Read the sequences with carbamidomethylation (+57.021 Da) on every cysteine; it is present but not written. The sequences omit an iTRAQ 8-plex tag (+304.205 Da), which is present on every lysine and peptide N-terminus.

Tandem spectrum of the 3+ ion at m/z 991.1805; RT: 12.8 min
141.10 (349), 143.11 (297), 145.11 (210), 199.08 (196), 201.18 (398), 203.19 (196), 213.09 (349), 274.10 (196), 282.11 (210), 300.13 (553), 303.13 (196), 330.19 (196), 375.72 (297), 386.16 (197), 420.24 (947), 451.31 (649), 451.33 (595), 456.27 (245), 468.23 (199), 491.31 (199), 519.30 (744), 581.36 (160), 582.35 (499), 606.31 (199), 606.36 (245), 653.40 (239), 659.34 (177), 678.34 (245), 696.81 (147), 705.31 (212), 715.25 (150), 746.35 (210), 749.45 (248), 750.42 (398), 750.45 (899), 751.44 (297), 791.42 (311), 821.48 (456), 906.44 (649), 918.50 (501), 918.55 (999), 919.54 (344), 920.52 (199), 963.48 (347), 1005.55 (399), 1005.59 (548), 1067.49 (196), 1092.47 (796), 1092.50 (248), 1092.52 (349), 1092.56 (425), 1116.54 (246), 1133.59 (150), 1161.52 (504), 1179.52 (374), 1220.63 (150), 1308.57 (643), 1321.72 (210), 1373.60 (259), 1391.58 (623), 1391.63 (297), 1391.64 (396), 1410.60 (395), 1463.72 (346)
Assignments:
ion	m/z
y3 +AMK	653.40
y4 +P	750.45
y4++	375.72
y5 +A	821.48
y6 +P	918.55
y10	1321.72
b1 +D	420.24
b2 +V	519.30
b5 +SAN	791.42
b6 +D	906.44
b7 +G	963.48
b8 +E	1092.50
b10 +SE	1308.57
b9-H2O	1161.52
b11-H2O	1391.63
a2	491.31
int GES	274.10
Putative peptide: DVSANDGESETVAATSQSPAPAMK
P(correct): 99%
PTMs: only the fixed ones
Elemental formula: C109[13C]14H203N33[15N]2O47S
Intensity explained: 35%

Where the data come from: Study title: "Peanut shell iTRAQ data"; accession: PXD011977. Biological source: Arachis hypogaea. Sample details: run type: fraction series; material: shell; extract: high-pH reversed-phase peptide fraction; itraq channels: mixed treatment conditions. The digesting enzyme was trypsin. Instrument for these spectra: TripleTOF 5600.